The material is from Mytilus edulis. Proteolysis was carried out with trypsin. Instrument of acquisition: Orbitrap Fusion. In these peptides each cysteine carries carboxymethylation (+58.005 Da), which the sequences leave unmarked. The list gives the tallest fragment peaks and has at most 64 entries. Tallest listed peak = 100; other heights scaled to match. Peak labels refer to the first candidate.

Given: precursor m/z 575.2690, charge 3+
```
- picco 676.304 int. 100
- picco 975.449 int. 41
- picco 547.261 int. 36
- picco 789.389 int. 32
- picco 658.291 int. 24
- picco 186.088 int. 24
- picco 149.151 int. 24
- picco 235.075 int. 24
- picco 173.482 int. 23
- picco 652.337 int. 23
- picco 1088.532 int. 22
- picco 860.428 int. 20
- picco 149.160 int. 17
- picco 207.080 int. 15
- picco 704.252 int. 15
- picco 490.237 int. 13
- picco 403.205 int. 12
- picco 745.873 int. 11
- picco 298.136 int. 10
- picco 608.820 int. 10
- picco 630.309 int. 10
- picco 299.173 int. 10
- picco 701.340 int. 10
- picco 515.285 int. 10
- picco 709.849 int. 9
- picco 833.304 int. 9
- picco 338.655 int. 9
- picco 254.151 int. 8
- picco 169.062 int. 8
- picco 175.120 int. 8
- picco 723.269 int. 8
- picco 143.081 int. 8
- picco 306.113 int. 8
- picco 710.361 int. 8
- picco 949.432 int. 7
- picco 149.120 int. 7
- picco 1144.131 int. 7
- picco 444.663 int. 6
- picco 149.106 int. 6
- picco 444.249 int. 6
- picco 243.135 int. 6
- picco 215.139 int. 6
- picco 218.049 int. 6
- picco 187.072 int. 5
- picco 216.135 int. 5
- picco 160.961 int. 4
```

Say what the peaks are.
175.120 is y1 +R, 403.205 is y3 +NN, 490.237 is y4 +S, 547.261 is y5 +G, 676.304 is y6 +E, 338.655 is y6(2+), 789.389 is y7 +L, 860.428 is y8 +A, 975.449 is y9 +D, 1088.532 is y10 +I, 608.820 is y11(2+) +K, 652.337 is y12(2+) +S, 709.849 is y13(2+) +D, 235.075 is b2 +M(ox)S, 306.113 is b3 +A, 658.291 is y6-18, 701.340 is y13-17(2+), 207.080 is a2, 187.072 is int AD, 215.139 is int LE-28, 216.135 is int SK, 243.135 is int LE, 444.249 is int DSKI

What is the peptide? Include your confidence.
1. M(ox)SADSKIDALEGSNNR (confidence 0.99)

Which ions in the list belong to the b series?
b2 and b3.

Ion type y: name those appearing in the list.
y1, y3, y4, y5, y6, y7, y8, y9, y10, y11, y12 and y13.

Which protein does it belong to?
Paramyosin (MEDL_24660, A0A8S3RM96), residues 169 to 184.

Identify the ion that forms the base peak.
That's y6 at m/z 676.304, in other words the last 6 residues (EGSNNR), charge 1+.